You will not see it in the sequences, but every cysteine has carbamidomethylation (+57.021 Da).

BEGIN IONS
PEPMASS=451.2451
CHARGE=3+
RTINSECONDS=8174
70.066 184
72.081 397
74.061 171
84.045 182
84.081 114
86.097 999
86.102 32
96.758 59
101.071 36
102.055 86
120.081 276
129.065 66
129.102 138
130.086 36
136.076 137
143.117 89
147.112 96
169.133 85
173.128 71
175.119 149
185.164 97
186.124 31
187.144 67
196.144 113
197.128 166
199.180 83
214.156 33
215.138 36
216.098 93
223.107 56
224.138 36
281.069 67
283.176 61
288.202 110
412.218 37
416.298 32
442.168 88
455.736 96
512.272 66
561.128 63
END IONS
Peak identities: imm T 74.06 | imm E-H2O 84.05 | imm K-NH3 84.08 | imm L/I 86.10 | imm E 102.06 | imm Y 136.08 | y1 175.12 | b3 216.10 | y2 288.20 | y6 2+ 412.22 | y3 416.30 | y7 2+ 455.74 | y8 2+ 512.27
Possible peptides:
  GGTLISYEDKLR	high, 99%
Share of listed intensity explained: 47%

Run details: Material from Trichoplax sp. H2 was analysed. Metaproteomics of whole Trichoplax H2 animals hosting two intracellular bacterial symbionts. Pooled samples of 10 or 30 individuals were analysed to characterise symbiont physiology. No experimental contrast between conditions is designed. Sample details: material: whole animals. The protein sample was treated with trypsin for digestion. Mass spectrometer Q Exactive, fragmentation HCD.